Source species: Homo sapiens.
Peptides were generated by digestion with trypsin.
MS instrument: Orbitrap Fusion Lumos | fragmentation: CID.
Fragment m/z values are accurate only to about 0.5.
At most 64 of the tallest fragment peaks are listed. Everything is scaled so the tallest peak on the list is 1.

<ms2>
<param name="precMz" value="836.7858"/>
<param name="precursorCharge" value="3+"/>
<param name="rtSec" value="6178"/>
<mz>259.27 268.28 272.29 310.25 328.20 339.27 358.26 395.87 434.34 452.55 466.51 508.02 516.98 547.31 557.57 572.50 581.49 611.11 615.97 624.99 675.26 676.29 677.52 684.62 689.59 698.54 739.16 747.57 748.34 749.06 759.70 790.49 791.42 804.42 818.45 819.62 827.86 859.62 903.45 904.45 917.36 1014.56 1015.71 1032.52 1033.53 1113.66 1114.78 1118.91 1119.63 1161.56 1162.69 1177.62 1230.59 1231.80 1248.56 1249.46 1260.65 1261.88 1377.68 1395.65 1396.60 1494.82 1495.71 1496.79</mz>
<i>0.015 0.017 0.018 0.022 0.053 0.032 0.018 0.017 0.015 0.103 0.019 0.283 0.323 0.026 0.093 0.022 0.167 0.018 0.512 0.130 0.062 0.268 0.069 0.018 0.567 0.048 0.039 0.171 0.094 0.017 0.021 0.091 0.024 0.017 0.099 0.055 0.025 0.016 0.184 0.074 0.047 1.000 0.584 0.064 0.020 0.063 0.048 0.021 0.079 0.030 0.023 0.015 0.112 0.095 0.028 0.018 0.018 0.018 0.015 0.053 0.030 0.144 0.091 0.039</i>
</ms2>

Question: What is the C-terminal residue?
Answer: R (arginine).

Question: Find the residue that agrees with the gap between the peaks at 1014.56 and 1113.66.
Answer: gap=99.10; residue=valine (V); residue mass=99.07

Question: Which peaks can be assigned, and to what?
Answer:
y6	676.29
y8	818.45
y10	1014.56
y10^2+	508.02
y11	1113.66
y11^2+	557.57
y12	1260.65
b2	547.31
b3	675.26
b4	790.49
b5	903.45
b5^2+	452.55
b6	1032.52
b6^2+	516.98
b7	1161.56
b7^2+	581.49
b8	1248.56
b8^2+	624.99
b9	1395.65
b10	1494.82
b8-18	1230.59
y7 or b10^2+	747.57
b4 isotope	791.42
y8 isotope	819.62
b5 isotope	904.45
y10 isotope	1015.71
b6 isotope	1033.53
y11 isotope	1114.78
b7 isotope	1162.69
b8 isotope	1249.46
b9 isotope	1396.60
b10 isotope	1495.71

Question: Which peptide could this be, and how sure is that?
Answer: [TMTpro]-EIQDLEESFVPVAAPLGHPR
Confidence: 99%

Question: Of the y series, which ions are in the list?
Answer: y6, y8, y10, y11 and y12.

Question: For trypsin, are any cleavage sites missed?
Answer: No missed cleavages.

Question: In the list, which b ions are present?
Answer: b2, b3, b4, b5, b6, b7, b8, b9 and b10.

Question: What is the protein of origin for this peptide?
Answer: Neugrin (NGRN, Q9NPE2), residues 213 to 232.